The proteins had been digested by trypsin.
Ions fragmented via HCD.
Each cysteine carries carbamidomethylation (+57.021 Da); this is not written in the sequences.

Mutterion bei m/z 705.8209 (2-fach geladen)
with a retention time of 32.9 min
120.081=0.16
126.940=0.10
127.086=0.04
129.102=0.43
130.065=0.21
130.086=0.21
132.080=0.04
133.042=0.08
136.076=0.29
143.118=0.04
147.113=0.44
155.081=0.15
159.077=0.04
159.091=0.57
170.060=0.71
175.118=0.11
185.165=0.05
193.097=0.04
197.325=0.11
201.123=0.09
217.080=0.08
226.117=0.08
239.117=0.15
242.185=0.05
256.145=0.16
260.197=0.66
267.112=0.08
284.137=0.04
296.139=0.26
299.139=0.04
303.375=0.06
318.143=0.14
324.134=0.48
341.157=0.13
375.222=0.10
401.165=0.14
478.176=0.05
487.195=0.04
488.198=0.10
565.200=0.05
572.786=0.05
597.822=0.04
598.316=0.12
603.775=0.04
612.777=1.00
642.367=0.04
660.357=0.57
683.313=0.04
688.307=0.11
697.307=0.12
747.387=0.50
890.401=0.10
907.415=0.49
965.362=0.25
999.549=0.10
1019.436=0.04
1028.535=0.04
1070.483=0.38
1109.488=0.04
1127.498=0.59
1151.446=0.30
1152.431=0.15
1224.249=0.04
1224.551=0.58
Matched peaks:
147.113	y1 +K
260.197	y2 +L
375.222	y3 +D
660.357	y6 +PST
747.387	y7 +S
907.415	y8 +C
1070.483	y9 +Y
1127.498	y10 +G
1224.551	y11 +P
612.777	y11^2
284.137	b2 +WP
341.157	b3 +G
1151.446	b10
129.102	y1-18
130.086	y1-17
242.185	y2-18
890.401	y8-17
1109.488	y10-18
603.775	y11-18^2
256.145	a2
697.307	precursor-17^2
127.086	PG-28 internal
155.081	PG internal
217.080	TD internal
318.143	PGY internal
401.165	PSTD internal
478.176	PGYC internal
133.042	C(cam) immonium
136.076	Y immonium
159.091	W immonium
What it could be:
- WPGYCSPSTDLK, 99%
Modified residues: only the fixed ones
Error: -0.9 ppm
Explained intensity: 68%
Cleavages seen: 9 of 11
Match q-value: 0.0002